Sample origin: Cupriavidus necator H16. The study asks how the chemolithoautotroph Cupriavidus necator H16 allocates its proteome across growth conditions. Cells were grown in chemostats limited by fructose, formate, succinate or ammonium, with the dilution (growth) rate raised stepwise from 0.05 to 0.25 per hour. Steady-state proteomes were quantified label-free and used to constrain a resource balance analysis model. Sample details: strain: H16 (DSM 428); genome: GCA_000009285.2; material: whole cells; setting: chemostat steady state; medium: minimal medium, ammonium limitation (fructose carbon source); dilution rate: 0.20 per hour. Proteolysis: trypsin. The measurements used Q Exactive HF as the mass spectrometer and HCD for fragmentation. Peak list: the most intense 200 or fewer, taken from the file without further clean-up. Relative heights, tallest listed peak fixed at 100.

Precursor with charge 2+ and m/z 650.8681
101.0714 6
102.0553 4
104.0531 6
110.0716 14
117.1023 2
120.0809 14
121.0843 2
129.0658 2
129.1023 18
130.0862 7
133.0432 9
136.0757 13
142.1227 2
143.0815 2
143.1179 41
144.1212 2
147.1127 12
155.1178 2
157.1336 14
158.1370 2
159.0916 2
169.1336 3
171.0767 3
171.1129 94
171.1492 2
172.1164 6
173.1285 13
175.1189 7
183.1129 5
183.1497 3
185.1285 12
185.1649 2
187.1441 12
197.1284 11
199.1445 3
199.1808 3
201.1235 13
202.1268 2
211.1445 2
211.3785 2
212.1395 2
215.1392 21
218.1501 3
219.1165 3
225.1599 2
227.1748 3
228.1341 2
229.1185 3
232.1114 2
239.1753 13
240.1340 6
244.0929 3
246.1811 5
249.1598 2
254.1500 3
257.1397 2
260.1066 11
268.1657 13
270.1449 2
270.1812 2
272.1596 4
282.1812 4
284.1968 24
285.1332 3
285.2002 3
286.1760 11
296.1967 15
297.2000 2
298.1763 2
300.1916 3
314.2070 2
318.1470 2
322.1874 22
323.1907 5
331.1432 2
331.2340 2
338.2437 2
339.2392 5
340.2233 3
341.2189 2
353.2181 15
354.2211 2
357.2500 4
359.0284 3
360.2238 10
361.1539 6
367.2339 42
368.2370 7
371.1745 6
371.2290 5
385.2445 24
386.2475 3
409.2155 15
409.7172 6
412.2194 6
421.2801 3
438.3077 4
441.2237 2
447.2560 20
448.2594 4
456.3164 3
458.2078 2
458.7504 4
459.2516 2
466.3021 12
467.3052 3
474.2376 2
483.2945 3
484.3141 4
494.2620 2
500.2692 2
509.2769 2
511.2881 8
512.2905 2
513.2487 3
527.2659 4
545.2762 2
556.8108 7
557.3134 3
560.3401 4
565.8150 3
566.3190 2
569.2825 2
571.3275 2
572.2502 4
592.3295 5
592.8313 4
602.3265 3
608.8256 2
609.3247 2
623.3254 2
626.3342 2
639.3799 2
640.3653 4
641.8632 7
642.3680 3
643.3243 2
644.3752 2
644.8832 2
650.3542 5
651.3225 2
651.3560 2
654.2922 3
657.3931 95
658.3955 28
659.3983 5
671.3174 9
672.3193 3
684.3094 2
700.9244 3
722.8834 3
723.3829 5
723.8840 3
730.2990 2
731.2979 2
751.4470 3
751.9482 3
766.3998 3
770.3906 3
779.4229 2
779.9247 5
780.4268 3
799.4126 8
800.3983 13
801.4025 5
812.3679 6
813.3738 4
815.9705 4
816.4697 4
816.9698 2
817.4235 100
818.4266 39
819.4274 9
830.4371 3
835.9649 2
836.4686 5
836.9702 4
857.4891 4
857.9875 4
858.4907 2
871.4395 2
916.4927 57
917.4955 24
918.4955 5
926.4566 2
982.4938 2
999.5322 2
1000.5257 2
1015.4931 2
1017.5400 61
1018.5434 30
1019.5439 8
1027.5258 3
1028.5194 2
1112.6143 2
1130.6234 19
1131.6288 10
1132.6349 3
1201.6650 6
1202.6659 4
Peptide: VALTVC(+57.02)PLSNVK
Est. probability: 99%
Modifications: carbamidomethylation on C6
Molecular formula: C57H101N15O17S
Calculated mass: 1299.7221 Da
Precursor mass error: -0.3 ppm
Explained intensity: 75%
Cleavages seen: 11 of 11
Neutral mass: 1299.722 Da
Labelled peaks: 817.4235 (y7+); 657.3931 (y6+); 171.1129 (b2+); 1017.5400 (y9+); 916.4927 (y8+); 367.2339 (b4-H2O+); 143.1179 (a2+); 818.4266 (y7+ 13C); 1018.5434 (y9+ 13C); 658.3955 (y6+ 13C); 917.4955 (y8+ 13C); 284.1968 (b3+); 385.2445 (b4+); 215.1392 (internal LT); 447.2560 (y4+); 1130.6234 (y10+); 129.1023 (y1-H2O+); 296.1967 (internal LTV-H2O); 409.2155 (y7++); 157.1336 (internal AL-CO); 268.1657 (internal ALT-H2O); 201.1235 (internal TV); 173.1285 (internal TV-CO); 800.3983 (y7-NH3+); 147.1127 (y1+); 185.1285 (internal AL); 187.1441 (internal LT-CO); 466.3021 (b5-H2O+); 197.1284 (internal LT-H2O); 260.1066 (internal VC(+57.02)); 286.1760 (internal ALT); 1131.6288 (y10+ 13C); 360.2238 (y3+); 819.4274 (y7+ 13C2); 133.0432 (imm. C(cam)); 511.2881 (internal PLSNV); 799.4126 (y7-H2O+); 1019.5439 (y9+ 13C2); 130.0862 (y1-NH3+); 368.2370 (b4-H2O+ 13C); 641.8632 (precursor-H2O++); 556.8108 (y10-H2O++); 409.7172 (y7++ 13C); 1201.6650 (y11+); 371.1745 (internal C(+57.02)PL); 172.1164 (b2+ 13C); 361.1539 (internal TVC(+57.02)); 412.2194 (internal PLSN); 801.4025 (y7-NH3+ 13C); 918.4955 (y8+ 13C2); 592.3295 (y11-H2O++); 723.3829 (b7-H2O+); 836.4686 (b8-H2O+); 246.1811 (y2+); 659.3983 (y6+ 13C2); 183.1129 (internal TV-H2O); 592.8313 (y11-H2O++ 13C); 357.2500 (a4+); 560.3401 (y5+); 1202.6659 (y11+ 13C); 448.2594 (y4+ 13C); 640.3653 (y6-NH3+); 458.7504 (y8++); 484.3141 (b5+); 285.2002 (b3+ 13C); 386.2475 (b4+ 13C); 642.3680 (precursor-H2O++ 13C); 557.3134 (y10-H2O++ 13C); 565.8150 (y10++); 456.3164 (a5+); 1132.6349 (y10+ 13C2); 467.3052 (b5-H2O+ 13C); 183.1497 (internal PL-CO); 1112.6143 (y10-H2O+); 458.2078 (internal TVC(+57.02)P); 144.1212 (a2+ 13C); 232.1114 (internal VC(+57.02)-CO); 999.5322 (y9-H2O+); 474.2376 (internal LTVC(+57.02)); 509.2769 (y9++); 512.2905 (internal PLSNV 13C); 298.1763 (internal PLS); 639.3799 (y6-H2O+); 297.2000 (internal LTV-H2O 13C); 314.2070 (internal LTV); 459.2516 (y8++ 13C); 566.3190 (y10++ 13C); 626.3342 (b6-H2O+); 158.1370 (internal AL-CO 13C); 500.2692 (y9-H2O++); 211.1445 (internal PL); 202.1268 (internal TV 13C)